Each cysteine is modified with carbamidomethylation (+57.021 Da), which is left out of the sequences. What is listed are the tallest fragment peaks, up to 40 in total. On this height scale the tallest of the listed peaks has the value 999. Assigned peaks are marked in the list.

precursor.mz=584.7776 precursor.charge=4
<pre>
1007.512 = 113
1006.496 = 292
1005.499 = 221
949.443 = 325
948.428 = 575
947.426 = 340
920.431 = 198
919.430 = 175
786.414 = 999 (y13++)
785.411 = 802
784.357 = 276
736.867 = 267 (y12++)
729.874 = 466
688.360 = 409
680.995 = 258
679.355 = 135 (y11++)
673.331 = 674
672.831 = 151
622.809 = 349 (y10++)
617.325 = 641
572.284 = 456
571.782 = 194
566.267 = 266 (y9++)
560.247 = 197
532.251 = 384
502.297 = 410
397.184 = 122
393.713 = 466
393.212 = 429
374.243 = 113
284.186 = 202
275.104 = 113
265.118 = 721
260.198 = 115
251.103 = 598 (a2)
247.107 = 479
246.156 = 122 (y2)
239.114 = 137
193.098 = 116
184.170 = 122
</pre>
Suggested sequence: DYQDDKVDIIHRYNADEAR, probability 90%
PTMs: none
Elemental formula: C99H150N30O36
Calculated mass: 2335.0829 Da
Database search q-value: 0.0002
Source protein: Eukaryotic translation initiation factor 4C (EIF1, D7FLZ6)
Position in protein: 83-101
Protein's organism: Ectocarpus siliculosus
Precursor neutral mass: 2335.081 Da

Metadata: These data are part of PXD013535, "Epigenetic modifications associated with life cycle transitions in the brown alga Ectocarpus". Organism of origin: Ectocarpus siliculosus. Experimental condition: strain: Ec32; material: histones from isolated nuclei; extract: acid-extracted histones, SDS-PAGE gel band, protease digest. For digestion, trypsin was used. The instrument in this experiment was Q Exactive HF-X; ions were fragmented by HCD.